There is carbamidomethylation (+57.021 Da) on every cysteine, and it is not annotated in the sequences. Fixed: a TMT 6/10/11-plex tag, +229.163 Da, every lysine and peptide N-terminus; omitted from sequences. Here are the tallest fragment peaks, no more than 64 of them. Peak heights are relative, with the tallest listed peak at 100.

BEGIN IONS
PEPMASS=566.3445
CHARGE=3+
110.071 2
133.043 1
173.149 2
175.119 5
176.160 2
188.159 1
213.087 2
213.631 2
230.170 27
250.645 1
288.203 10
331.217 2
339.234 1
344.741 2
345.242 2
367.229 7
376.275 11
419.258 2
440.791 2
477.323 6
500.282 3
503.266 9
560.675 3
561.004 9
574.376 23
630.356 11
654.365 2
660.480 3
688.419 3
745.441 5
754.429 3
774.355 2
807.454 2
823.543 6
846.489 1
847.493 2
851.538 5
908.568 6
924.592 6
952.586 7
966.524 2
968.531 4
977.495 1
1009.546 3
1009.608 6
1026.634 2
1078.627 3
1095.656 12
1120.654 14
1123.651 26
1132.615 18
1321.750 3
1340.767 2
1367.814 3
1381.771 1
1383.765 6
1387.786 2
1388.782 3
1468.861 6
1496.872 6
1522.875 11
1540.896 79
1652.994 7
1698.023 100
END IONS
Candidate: TKYTGNPTK - 99%
Modified residues: only the fixed ones | Bonds covered: 8 of 8 | Organism: Homo sapiens
What each peak is:
376.275 → y1
477.323 → y2
574.376 → y3
688.419 → y4
745.441 → y5
846.489 → y6
1009.546 → y7
331.217 → b1
344.741 → b2^2+
851.538 → b3
952.586 → b4
1009.608 → b5
1123.651 → b6
1321.750 → b8
660.480 → a2
823.543 → a3
924.592 → a4
1095.656 → a6
560.675 → precursor-NH3^3+
230.170 → tag ion

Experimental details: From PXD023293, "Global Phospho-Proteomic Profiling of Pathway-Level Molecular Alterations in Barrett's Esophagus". Sampled organism(s): Homo sapiens. Cleavage enzyme: trypsin. These spectra were measured on Q Exactive HF-X. Processing: isotope clusters collapsed and converted to charge 1; other peaks left as measured.